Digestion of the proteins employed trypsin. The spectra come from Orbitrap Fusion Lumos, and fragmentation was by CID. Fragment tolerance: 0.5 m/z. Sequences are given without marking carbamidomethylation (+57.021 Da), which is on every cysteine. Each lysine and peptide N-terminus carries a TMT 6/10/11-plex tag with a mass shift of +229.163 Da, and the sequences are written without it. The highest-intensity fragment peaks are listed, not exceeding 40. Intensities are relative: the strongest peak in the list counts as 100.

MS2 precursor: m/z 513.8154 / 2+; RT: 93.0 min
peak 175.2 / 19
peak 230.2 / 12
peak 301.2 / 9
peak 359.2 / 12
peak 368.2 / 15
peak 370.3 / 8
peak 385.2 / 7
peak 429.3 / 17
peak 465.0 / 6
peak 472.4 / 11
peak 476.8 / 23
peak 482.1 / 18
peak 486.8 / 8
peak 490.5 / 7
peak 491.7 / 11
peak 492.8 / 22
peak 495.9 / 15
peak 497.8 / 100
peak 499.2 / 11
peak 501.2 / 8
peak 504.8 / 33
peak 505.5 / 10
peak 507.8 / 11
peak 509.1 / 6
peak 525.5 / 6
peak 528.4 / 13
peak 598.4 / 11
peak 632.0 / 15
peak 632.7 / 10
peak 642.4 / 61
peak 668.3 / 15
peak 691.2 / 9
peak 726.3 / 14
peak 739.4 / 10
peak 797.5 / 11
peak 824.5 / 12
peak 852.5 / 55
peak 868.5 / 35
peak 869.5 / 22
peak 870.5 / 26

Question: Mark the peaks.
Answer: 175.2 [y1 +R], 385.2 [y3 +PL], 499.2 [y4 +N], 598.4 [y5 +V], 726.3 [y6 +Q], 301.2 [b1 +A], 429.3 [b2 +Q], 528.4 [b3 +V], 642.4 [b4 +N], 739.4 [b5 +P], 852.5 [b6 +L], 368.2 [y3-NH3], 824.5 [a6], 504.8 [p-H2O^2+]

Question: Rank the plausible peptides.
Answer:
1. AQVNPLR, probability 99%

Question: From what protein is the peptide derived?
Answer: glutathione transferase (Gstt3, A0A8I6GKZ0), residues 103 to 109 (other genes whose proteins hold it: 1).